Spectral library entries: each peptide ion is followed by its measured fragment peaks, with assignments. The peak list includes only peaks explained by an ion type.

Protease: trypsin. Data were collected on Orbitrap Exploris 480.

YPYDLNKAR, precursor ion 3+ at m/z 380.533
{136.076, 100} (immonium Y)
{158.093, 38} (y1-NH3)
{175.119, 10} (y1)
{233.129, 20} (a2)
{261.123, 6} (b2)
{326.178, 11} (y8+++)
{358.706, 5} (y6++)
{374.251, 5} (y3)
{440.238, 9} (y7++)
{488.290, 6} (y4)
{488.765, 14} (y8++)
{601.376, 14} (y5)
{699.387, 6} (y6-NH3)
{716.406, 28} (y6)
{879.464, 18} (y7)
Confidence in the match: confident, 99%

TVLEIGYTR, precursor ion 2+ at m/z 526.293
{173.129, 100} (a2)
{175.119, 13} (y1)
{201.123, 43} (b2)
{215.139, 14} (int LE-CO)
{243.133, 20} (int LE)
{496.256, 21} (y4)
{609.334, 41} (y5)
{738.379, 37} (y6)
{851.454, 75} (y7)
Confidence in the match: confident, 99%

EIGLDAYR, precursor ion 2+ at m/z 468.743
{136.075, 23} (immonium Y)
{158.092, 4} (y1-NH3)
{175.119, 41} (y1)
{215.139, 74} (a2)
{225.123, 16} (b2-H2O)
{243.135, 3} (b2)
{282.143, 3} (b3-H2O)
{286.139, 6} (int GLD)
{300.155, 3} (b3)
{321.156, 10} (y2-NH3)
{338.182, 11} (y2)
{409.219, 43} (y3)
{507.224, 4} (y4-NH3)
{524.246, 75} (y4)
{637.335, 10} (y5)
{677.320, 3} (y6-NH3)
{694.351, 100} (y6)
{807.438, 4} (y7)
Confidence in the match: confident, 99%

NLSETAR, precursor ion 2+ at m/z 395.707
{158.093, 4} (y1-NH3)
{175.119, 23} (y1)
{200.139, 72} (a2)
{211.108, 5} (b2-NH3)
{228.135, 7} (b2)
{229.131, 5} (y2-NH3)
{246.157, 8} (y2)
{330.179, 4} (y3-NH3)
{347.203, 19} (y3)
{458.237, 5} (y4-H2O)
{476.247, 17} (y4)
{545.269, 3} (y5-H2O)
{563.278, 100} (y5)
{676.358, 5} (y6)
Confidence in the match: confident, 99%